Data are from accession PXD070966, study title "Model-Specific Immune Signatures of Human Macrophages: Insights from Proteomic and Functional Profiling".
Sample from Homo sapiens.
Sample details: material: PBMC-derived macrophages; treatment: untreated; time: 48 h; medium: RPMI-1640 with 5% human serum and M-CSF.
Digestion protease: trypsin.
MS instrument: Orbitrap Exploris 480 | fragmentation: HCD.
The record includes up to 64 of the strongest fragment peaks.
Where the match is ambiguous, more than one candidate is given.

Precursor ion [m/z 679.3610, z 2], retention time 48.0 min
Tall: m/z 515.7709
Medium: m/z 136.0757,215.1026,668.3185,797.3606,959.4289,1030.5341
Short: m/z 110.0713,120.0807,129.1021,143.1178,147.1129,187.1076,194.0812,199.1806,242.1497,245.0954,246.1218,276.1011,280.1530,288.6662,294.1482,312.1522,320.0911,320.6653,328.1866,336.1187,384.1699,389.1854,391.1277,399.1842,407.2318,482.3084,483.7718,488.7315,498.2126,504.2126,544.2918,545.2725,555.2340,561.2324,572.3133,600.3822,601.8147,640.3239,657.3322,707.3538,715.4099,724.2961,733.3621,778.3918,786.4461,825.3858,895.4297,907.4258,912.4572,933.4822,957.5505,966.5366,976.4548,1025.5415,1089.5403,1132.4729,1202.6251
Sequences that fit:
1. DVIPM[Oxidation]ADAAGIIR: 99%
Mods: oxidation on M5; Chemical formula: C58H100N16O19S; Calculated mass: 1356.7071 Da; Error: +0.2 ppm; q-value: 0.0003; Taxon: Homo sapiens; Stretches of unproven order: D1-V2, A8-R13
Peak labels:
| m/z | ion |
|---|---|
| 187.1076 | a2 |
| 215.1026 | b2 |
| 242.1497 | AGI internal |
| 328.1866 | b3 |
| 407.2318 | b4-18 |
| 483.7718 | y10-64(2+) |
| 515.7709 | y10(2+) |
| 572.3133 | y11(2+) |
| 600.3822 | y6 |
| 715.4099 | y7 |
| 786.4461 | y8 |
| 933.4822 | y9 |
| 966.5366 | y10-64 |
| 1030.5341 | y10 |